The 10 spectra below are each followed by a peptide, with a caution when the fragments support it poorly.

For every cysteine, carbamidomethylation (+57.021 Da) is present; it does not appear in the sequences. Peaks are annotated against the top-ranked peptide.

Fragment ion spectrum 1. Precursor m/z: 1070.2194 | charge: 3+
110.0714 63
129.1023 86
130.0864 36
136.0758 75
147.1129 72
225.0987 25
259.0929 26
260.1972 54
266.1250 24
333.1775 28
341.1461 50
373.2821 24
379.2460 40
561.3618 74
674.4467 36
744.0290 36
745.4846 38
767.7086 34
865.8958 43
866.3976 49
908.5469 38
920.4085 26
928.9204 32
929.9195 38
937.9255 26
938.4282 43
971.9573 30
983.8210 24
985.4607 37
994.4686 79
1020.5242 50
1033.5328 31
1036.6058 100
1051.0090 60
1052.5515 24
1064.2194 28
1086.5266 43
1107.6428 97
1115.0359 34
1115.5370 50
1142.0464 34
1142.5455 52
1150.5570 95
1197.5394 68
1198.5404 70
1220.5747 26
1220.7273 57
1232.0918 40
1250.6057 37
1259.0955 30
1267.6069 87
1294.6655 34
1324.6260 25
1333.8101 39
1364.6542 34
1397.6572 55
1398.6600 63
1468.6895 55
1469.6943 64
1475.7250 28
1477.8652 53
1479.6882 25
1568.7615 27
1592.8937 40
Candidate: unknown

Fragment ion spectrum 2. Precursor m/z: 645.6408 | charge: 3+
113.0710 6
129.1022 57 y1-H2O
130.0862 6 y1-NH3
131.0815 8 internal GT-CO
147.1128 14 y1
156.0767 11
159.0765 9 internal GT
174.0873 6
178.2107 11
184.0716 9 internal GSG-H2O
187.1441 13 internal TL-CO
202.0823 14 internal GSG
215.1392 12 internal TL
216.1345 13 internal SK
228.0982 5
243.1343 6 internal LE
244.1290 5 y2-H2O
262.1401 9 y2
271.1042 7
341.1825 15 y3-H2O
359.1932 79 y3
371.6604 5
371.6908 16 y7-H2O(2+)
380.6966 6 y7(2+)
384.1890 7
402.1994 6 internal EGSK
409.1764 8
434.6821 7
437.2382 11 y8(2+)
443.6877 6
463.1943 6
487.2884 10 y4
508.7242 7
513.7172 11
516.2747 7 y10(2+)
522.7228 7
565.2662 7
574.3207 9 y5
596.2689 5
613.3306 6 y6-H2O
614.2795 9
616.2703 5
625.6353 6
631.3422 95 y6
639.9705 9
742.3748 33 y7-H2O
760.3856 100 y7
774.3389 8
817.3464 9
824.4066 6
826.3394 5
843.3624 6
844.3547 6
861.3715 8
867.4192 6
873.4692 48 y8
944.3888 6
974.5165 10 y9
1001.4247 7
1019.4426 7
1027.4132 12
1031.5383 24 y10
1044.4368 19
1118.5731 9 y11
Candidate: [Acetyl]-GTSDKNN[Deamidated]GSGTLEGSKPDK
Confidence: 0.45
Alternatives: [Acetyl]-GTSDKNNGSGTLEGSKPDK as its M+1 isotope (0.25); [Acetyl]-GTSDKN[Deamidated]NGSGTLEGSKPDK (0.15)

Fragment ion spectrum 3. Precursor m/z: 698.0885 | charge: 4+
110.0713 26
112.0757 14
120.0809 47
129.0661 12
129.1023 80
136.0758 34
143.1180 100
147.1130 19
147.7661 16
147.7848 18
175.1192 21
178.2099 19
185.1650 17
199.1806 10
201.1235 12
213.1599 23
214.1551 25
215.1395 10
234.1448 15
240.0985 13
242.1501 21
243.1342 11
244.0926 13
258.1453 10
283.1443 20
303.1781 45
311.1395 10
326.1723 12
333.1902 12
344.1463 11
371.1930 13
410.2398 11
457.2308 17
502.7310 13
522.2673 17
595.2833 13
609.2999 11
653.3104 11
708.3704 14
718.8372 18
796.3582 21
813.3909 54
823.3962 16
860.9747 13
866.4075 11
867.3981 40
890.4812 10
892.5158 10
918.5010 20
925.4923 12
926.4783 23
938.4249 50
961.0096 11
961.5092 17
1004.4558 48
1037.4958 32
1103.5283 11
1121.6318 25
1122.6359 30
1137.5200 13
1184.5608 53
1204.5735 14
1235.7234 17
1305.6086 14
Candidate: none found

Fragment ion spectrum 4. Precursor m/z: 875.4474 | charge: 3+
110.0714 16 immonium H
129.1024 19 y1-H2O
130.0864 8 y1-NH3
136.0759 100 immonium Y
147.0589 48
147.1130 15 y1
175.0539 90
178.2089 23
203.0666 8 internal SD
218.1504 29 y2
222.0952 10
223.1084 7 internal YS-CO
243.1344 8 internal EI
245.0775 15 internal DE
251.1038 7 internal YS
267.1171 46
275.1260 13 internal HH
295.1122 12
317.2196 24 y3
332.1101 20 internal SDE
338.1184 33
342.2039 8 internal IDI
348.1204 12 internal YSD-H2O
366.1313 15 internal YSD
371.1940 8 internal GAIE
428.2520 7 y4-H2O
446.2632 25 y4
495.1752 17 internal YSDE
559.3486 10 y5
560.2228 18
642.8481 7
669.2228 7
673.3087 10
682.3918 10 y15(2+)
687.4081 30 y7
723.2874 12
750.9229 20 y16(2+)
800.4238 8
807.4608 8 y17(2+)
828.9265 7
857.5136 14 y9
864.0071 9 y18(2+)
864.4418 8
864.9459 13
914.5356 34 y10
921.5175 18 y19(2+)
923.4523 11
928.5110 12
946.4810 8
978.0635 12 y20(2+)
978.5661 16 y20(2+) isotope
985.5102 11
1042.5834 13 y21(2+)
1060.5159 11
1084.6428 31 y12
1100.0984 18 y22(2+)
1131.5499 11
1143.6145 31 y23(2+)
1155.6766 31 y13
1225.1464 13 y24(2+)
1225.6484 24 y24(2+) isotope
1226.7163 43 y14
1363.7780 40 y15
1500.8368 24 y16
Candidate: [Acetyl]-MYSDEIDIIHHAAGLGGIGAIEVAK as its M+2 isotope
Confidence: 0.99
Alternatives: nothing close
Intensity explained: 67%
Stretches of unproven order: G14-L15, G17-I18, G19-A20

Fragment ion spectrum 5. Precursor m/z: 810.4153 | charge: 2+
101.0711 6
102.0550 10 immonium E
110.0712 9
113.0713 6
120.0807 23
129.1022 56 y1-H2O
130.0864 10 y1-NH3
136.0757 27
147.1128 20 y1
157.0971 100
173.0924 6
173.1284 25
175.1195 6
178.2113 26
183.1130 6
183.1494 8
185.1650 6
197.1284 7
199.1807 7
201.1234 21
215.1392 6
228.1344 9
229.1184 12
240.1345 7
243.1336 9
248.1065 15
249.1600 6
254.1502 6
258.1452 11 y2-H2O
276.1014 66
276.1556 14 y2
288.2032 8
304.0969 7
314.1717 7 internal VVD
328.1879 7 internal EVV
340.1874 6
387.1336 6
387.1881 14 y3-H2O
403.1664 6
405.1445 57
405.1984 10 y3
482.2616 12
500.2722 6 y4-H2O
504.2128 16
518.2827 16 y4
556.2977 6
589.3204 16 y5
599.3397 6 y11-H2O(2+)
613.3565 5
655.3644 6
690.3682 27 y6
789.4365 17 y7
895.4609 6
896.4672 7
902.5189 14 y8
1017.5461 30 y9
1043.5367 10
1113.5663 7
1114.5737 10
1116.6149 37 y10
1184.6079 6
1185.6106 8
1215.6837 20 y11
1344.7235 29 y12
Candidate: [Acetyl]-TMEVVDLVTAIEEK as its M+1 isotope
Confidence: 0.99
Alternatives: nothing close
Intensity explained: 38%
Stretches of unproven order: T1-M2

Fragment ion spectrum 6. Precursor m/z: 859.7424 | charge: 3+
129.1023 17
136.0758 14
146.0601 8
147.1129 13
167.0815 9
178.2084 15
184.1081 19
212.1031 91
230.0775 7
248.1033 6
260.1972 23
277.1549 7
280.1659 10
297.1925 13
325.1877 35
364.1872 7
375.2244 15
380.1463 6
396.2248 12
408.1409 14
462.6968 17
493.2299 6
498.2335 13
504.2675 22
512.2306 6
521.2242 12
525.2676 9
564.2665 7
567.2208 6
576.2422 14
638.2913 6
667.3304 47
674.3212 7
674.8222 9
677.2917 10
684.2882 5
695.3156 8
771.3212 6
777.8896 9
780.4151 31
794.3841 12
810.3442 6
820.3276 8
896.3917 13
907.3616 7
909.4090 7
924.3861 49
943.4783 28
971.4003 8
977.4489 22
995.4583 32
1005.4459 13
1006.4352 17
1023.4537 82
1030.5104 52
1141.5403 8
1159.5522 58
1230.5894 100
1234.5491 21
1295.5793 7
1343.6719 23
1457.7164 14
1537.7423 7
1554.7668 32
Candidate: unassigned

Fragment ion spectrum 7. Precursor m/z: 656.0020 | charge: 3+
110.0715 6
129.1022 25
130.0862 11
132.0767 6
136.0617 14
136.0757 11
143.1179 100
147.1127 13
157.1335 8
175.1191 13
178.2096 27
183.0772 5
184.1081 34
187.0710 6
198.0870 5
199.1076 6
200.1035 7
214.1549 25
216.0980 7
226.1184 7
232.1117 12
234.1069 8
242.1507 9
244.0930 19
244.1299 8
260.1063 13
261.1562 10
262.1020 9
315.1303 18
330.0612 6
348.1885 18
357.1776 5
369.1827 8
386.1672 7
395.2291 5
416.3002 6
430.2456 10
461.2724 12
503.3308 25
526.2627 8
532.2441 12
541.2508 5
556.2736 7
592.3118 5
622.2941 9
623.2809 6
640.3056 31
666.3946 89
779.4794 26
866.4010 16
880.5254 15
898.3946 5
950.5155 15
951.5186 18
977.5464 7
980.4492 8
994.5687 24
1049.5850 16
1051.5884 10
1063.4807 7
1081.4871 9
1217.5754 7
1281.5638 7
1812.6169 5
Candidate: none found

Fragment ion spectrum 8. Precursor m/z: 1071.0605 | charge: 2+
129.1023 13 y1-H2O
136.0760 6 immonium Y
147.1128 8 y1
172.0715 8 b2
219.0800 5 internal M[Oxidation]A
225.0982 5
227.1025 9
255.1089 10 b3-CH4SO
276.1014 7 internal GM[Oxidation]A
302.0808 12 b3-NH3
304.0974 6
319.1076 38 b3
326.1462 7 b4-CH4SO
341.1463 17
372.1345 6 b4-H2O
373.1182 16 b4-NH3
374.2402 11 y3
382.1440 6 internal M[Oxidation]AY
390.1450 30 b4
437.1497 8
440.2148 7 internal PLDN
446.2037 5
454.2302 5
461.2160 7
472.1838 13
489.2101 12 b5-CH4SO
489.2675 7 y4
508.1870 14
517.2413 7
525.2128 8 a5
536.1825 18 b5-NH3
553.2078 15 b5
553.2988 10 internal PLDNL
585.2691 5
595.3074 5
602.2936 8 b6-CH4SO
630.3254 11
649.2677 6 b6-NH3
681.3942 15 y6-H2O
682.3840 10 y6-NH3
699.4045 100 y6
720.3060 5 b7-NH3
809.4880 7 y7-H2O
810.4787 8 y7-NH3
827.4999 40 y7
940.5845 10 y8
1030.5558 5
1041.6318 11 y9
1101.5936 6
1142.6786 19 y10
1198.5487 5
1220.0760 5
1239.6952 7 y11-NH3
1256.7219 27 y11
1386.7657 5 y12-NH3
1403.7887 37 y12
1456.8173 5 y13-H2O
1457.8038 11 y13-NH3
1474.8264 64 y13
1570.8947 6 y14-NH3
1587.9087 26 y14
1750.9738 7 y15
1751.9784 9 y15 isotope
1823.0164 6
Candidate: NGM[Oxidation]AYIAFNTTIKPLDNLK as its M+1 isotope
Confidence: 0.99
Alternatives: nothing close
Intensity explained: 83%
Stretches of unproven order: N1-G2, P14-L15, N17-L18

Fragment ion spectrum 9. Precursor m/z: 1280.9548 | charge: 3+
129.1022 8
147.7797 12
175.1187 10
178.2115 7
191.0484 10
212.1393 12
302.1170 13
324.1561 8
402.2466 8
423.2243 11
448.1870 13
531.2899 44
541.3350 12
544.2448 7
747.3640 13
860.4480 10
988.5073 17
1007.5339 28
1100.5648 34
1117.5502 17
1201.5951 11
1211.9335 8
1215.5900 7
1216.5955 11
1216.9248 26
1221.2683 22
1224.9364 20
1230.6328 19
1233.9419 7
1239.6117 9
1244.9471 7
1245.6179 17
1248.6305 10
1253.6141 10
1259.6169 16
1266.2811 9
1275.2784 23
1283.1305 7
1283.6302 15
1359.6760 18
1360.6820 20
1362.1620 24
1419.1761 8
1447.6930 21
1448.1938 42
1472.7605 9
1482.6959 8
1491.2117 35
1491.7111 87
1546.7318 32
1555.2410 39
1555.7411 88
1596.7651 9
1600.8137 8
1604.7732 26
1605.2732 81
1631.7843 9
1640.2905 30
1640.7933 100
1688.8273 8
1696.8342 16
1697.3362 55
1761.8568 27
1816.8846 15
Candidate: no reliable match

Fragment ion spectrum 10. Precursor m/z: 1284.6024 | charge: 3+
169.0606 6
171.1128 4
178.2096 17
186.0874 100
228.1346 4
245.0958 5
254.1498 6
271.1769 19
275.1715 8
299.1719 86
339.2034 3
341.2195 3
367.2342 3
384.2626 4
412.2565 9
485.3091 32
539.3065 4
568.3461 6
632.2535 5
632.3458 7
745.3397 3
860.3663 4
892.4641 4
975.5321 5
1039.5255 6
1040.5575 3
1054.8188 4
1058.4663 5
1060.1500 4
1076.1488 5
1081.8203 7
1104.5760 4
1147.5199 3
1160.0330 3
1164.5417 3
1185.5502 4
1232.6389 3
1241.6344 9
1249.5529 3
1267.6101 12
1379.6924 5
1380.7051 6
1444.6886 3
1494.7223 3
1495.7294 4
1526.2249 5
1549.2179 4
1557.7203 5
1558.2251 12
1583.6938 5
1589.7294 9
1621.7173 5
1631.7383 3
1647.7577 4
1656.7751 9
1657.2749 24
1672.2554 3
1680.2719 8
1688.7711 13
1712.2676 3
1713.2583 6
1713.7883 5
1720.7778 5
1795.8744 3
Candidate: not identified

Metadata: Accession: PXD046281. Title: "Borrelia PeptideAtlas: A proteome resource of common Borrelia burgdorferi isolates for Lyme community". Taxon: Borreliella burgdorferi. Proteome resource for common Borrelia burgdorferi isolates, built from total proteome, secretome and membrane proteome datasets of laboratory and infective isolates grown under different conditions. These runs cover B31 in stationary phase, surface-biotinylated membrane proteome of B31-5A4, and a high pH fractionated total proteome of B31-5A4.